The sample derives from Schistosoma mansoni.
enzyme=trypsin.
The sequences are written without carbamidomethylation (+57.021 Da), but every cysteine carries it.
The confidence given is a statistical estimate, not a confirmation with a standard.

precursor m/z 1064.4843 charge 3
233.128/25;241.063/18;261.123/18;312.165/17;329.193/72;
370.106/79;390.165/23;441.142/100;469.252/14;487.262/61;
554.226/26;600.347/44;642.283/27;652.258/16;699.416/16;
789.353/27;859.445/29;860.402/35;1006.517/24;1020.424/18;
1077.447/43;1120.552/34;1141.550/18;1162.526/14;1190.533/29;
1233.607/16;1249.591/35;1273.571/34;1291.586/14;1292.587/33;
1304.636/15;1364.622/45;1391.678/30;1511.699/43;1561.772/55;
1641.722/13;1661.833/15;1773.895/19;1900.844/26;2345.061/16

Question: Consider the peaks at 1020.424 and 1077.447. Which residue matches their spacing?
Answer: Taking the difference yields 57.023, in agreement with glycine (G), residue mass 57.021.

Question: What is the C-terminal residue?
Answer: Arginine, i.e. R.

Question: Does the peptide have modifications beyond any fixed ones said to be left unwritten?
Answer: Negative.

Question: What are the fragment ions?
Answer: y3+ (329.193); y5+ (487.262); y6+ (600.347); y7+ (699.416); y8+ (859.445); y9+ (1006.517); y10+ (1120.552); y11+ (1249.591); y12+ (1364.622); y13+ (1511.699); y16+ (1900.844); b5+ (642.283); b6+ (789.353); b7+ (860.402); b8+ (1020.424); b9+ (1077.447); b10+ (1190.533); b11+ (1291.586); y3-NH3+ (312.165); y5-H2O+ (469.252); b11-H2O+ (1273.571); int(PY-CO) (233.128); int(PY) (261.123); int(PYE) (390.165); int(PYEFD) (652.258)

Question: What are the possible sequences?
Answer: FLEHDFACGITPYEFDENFCVIGTPGR
Posterior probability: 99%

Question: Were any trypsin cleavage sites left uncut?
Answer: No missed cleavages.

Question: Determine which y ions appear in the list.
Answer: y3, y5, y6, y7, y8, y9, y10, y11, y12, y13 and y16.

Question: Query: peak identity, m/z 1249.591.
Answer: m/z 1249.591 represents y11+, namely the last 11 residues (ENFCVIGTPGR), charge 1+.

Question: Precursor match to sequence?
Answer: Against the calculated m/z of 1064.4794, the error is +4.6 ppm.